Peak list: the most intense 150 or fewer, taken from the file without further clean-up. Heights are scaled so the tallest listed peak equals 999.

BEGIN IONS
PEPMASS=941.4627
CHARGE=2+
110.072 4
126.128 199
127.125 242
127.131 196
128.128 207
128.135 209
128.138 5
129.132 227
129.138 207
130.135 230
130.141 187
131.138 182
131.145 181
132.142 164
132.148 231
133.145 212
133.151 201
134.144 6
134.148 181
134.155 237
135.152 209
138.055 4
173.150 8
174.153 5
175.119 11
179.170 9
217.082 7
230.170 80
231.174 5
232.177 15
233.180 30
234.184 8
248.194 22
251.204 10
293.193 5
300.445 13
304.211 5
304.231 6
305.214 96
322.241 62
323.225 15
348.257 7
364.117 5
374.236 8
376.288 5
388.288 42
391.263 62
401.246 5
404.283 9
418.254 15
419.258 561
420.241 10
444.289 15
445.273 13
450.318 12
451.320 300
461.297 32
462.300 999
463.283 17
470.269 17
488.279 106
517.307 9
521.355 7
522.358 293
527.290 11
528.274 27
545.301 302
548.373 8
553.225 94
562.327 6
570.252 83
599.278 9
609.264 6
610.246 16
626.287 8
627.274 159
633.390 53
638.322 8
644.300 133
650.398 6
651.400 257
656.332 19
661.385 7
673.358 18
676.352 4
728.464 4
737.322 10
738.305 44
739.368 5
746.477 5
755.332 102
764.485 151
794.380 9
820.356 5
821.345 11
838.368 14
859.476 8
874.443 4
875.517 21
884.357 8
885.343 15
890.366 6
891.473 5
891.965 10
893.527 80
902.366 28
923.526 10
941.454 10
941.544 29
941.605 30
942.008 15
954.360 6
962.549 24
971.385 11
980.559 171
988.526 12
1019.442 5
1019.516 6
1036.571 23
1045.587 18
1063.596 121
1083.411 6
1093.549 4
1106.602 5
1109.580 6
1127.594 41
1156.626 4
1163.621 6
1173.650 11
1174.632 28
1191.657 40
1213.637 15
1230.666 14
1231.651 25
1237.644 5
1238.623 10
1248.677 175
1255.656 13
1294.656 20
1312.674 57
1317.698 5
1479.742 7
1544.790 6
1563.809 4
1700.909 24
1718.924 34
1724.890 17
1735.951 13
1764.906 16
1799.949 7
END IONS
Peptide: (+304.21)-NC(+47.98)GQM(+15.99)SEIEAK(+304.21) (90%)
Modifications: a TMTpro tag on the N-terminus, trioxidation on C2, oxidation on M5 and a TMTpro tag on K11 | Formula: C63[13C]14H130N16[15N]4O29S2 | Monoisotopic mass: 1880.9105 Da | Share of listed intensity explained: 72% | Bond coverage: 10 of 10 | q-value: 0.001 | From protein: Talin-1 (TLN1, Q9Y490) | Residues: 285-295 | Precursor neutral mass: 1880.911 Da | Order taken from the database: none
Ions assigned:
451.320	y1
522.358	y2
651.400	y3
764.485	y4
893.527	y5
980.559	y6
1127.594	y7
1255.656	y8
1312.674	y9
419.258	b1
570.252	b2
627.274	b3
755.332	b4
902.366	b5
633.390	y3-H2O
746.477	y4-H2O
875.517	y5-H2O
962.549	y6-H2O
1063.596	y7-CH4SO
1109.580	y7-H2O
1191.657	y8-CH4SO
1237.644	y8-H2O
1238.623	y8-NH3
1248.677	y9-CH4SO
1294.656	y9-H2O
553.225	b2-NH3
609.264	b3-H2O
610.246	b3-NH3
737.322	b4-H2O
738.305	b4-NH3
838.368	b5-CH4SO
884.357	b5-H2O
885.343	b5-NH3
971.385	b6-H2O
391.263	a1
599.278	a3
217.082	SE internal
364.117	M(+15.99)SE internal
305.214	whole tag
126.128	reporter ion
127.125	reporter ion
127.131	reporter ion
128.128	reporter ion
128.135	reporter ion
128.138	reporter ion
129.132	reporter ion
129.138	reporter ion
130.135	reporter ion
130.141	reporter ion
131.138	reporter ion
131.145	reporter ion
132.142	reporter ion
132.148	reporter ion
133.145	reporter ion
133.151	reporter ion
134.144	reporter ion
134.148	reporter ion
134.155	reporter ion
135.152	reporter ion

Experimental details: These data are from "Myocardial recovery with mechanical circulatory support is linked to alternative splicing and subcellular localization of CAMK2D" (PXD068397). The sample originates from Homo sapiens. Proteolytic enzyme: trypsin. Acquired on Q Exactive HF-X. Where isotope peaks gave a fragment's charge, it was converted to its singly charged m/z.